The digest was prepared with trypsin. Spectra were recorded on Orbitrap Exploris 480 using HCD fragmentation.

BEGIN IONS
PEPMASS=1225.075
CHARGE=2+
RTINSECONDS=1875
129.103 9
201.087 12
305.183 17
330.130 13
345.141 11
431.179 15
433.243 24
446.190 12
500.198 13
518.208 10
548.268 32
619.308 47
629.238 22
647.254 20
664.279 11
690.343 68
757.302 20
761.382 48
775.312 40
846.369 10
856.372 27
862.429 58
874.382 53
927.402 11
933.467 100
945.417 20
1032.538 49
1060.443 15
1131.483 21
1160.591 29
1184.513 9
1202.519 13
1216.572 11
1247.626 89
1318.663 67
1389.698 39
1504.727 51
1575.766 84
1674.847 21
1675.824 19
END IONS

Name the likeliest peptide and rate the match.
AEETSEQVADAASQVATAAADQSAK
Estimated probability: 0.99
Other candidates: -

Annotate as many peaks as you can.
305.183: y3; 433.243: y4; 548.268: y5; 619.308: y6; 690.343: y7; 761.382: y8; 862.429: y9; 933.467: y10; 1032.538: y11; 1160.591: y12; 1247.626: y13; 1318.663: y14; 1389.698: y15; 1504.727: y16; 1575.766: y17; 1674.847: y18; 201.087: b2; 330.130: b3; 431.179: b4; 518.208: b5; 647.254: b6; 775.312: b7; 874.382: b8; 945.417: b9; 1060.443: b10; 1131.483: b11; 1202.519: b12; 129.103: y1-H2O; 500.198: b5-H2O; 629.238: b6-H2O; 757.302: b7-H2O; 856.372: b8-H2O; 927.402: b9-H2O; 1184.513: b12-H2O; 345.141: int(SEQ); 446.190: int(TSEQ)

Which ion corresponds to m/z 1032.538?
That's y11 at m/z 1032.538, in other words the last 11 residues (VATAAADQSAK), charge 1+.

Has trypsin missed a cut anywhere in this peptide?
No, none.